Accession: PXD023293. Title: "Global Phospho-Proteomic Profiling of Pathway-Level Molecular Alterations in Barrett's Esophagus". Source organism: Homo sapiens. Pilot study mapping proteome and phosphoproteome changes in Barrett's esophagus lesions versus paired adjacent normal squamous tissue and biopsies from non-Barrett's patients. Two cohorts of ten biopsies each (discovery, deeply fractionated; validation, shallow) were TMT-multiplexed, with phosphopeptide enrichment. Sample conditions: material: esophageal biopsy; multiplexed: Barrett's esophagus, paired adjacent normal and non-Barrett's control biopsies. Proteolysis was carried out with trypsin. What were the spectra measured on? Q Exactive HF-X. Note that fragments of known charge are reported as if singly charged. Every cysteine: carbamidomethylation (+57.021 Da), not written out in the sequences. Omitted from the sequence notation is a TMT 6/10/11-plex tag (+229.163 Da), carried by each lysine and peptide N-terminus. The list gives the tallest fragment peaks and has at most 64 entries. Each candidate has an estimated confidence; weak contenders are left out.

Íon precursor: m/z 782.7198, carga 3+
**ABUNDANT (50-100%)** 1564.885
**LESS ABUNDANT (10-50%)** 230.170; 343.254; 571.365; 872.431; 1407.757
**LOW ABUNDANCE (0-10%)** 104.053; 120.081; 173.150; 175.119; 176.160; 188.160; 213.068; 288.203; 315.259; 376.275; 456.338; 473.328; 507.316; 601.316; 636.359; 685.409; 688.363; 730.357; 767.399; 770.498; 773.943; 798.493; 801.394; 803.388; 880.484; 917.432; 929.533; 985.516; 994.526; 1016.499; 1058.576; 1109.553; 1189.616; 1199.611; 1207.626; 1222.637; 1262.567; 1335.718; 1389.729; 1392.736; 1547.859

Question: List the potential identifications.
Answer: DQQEAALVDMVNDGVEDLR (prob. 99%)

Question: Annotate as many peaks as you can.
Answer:
M immonium	104.053
y1	175.119
tag ion	230.170
y2	288.203
b3	601.316
y6	688.363
b4	730.357
b5	801.394
y7	803.388
b6	872.431
y8	917.432
b7	985.516
y9	1016.499
b9	1199.611
y11	1262.567

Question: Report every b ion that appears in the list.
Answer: b3, b4, b5, b6, b7 and b9.